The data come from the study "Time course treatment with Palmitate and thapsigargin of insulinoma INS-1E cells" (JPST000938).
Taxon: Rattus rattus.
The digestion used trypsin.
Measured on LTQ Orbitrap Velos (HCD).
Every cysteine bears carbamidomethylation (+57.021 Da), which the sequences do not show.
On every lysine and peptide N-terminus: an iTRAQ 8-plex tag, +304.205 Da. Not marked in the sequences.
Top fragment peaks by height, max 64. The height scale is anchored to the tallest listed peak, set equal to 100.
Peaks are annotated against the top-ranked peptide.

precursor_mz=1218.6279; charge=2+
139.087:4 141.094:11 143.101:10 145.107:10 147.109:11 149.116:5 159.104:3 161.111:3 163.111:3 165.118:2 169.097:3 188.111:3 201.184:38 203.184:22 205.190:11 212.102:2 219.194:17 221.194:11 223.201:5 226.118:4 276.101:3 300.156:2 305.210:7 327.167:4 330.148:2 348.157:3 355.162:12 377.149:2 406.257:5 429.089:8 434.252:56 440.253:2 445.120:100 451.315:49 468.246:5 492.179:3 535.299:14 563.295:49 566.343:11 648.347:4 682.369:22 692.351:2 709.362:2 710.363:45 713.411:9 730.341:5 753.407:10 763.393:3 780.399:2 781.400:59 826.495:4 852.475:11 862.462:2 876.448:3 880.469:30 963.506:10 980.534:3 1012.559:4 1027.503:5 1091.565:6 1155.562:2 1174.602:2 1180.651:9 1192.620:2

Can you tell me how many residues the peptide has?
It contains 16 residues.

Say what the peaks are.
y1+ +K (451.315); y2+ +D (566.343); y3+ +F (713.411); y4+ +L (826.495); y6+ +GE (1012.559); y8+ +PA (1180.651); b1+ +E (434.252); b2+ +E (563.295); b3+ +F (710.363); b4+ +A (781.400); b5+ +V (880.469); b6+ +M[Oxidation] (1027.503); b7+ +Q (1155.562); b3-H2O+ (692.351); b4-H2O+ (763.393); b5-H2O+ (862.462); b6-CH4SO+ (963.506); b7-CH4SO+ (1091.565); b8-CH4SO+ (1192.620); a1+ (406.257); a2+ (535.299); a3+ (682.369); a4+ (753.407); a5+ (852.475); int PA (169.097); int PAG (226.118); int M[Oxidation]Q (276.101); int GEL (300.156); int QTP (327.167); int EFA-H2O (330.148); int EFA (348.157); int PAGE (355.162); int M[Oxidation]QT (377.149); int PAGEL (468.246); intact tag (305.210)

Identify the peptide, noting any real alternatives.
EEFAVM[Oxidation]QTPAGELFDK, 0.99

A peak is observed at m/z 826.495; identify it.
m/z 826.495 is due to y4+, that is, the last 4 residues (LFDK), charge 1+.